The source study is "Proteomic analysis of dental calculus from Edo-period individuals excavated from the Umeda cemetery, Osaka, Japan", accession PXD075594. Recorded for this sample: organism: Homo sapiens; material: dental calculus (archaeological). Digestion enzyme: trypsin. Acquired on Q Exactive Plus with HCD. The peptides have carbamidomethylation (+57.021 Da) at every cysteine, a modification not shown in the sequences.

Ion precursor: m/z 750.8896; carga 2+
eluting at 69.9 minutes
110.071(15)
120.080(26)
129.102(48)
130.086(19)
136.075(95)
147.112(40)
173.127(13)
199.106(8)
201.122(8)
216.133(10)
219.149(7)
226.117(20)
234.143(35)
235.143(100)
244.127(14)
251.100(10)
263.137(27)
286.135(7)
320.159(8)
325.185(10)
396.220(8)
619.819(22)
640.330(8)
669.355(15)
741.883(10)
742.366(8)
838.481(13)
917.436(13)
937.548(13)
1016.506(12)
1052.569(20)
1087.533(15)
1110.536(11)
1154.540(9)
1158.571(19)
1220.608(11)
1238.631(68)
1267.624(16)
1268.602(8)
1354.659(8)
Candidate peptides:
1) AATVAAVNYATSYAK (99%)
Calculated monoisotopic mass: 1499.7620 Da | Mass error: +1.8 ppm | Explained intensity: 44% | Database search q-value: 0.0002 | Precursor neutral mass: 1499.765 Da | Residues whose order the peaks leave open: A1-T3, N8-Y9, A10-A14
Fragment matches:
129.102: y1-18
130.086: y1-17
136.075: immonium Y
147.112: y1
201.122: y2-17
216.133: a3
226.117: b3-18
244.127: b3
325.185: b4-18
396.220: b5-18
640.330: y6
741.883: precursor-18^2
742.366: precursor-17^2
917.436: y8
1016.506: y9
1087.533: y10
1158.571: y11
1354.659: b14